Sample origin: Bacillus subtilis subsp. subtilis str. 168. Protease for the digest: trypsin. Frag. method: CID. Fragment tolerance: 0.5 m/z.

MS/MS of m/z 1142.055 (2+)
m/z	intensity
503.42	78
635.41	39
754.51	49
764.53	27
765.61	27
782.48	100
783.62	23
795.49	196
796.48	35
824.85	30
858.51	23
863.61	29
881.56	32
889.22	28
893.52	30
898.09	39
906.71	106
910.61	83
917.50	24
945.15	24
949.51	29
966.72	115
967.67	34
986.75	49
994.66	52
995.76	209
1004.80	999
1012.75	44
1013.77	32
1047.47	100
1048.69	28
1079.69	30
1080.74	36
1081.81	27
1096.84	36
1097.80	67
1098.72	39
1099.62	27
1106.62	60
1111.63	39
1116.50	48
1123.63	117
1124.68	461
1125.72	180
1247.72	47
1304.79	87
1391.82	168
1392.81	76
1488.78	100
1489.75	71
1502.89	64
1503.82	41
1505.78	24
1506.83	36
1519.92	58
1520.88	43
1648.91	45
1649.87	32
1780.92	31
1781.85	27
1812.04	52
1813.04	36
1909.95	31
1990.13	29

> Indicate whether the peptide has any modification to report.
No modifications to list.

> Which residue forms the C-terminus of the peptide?
Residue: arginine (R).

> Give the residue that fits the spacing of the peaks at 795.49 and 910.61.
Observed 115.12, residue mass 115.03, matched to aspartate (D).

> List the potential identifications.
FQPVYEQSGLSHDYEKVTR - 0.99

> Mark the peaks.
503.42 [y4] | 635.41 [b5] | 764.53 [b6] | 795.49 [y6] | 796.48 [y6 isotope] | 893.52 [y7-NH3] | 906.71 [y15²⁺] | 910.61 [y7] | 995.76 [y17-H2O²⁺ or b17-H2O²⁺] | 1004.80 [y17²⁺ or b17²⁺] | 1047.47 [y8] | 1247.72 [y10] | 1304.79 [y11] | 1391.82 [y12] | 1392.81 [y12 isotope] | 1488.78 [b13] | 1489.75 [b13 isotope] | 1502.89 [y13-NH3] | 1503.82 [y13-NH3 isotope] | 1519.92 [y13] | 1520.88 [y13 isotope] | 1648.91 [y14] | 1649.87 [y14 isotope] | 1780.92 [b15] | 1781.85 [b15 isotope] | 1812.04 [y15] | 1813.04 [y15 isotope]

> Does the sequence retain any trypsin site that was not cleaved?
Yes, 1; the enzyme did not cut after K16.

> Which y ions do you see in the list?
y4, y6, y7, y8, y10, y11, y12, y13, y14 and y15.

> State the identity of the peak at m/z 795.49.
m/z 795.49 corresponds to y6, i.e. the last 6 residues (YEKVTR), charge 1+.

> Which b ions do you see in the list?
b5, b6, b13 and b15.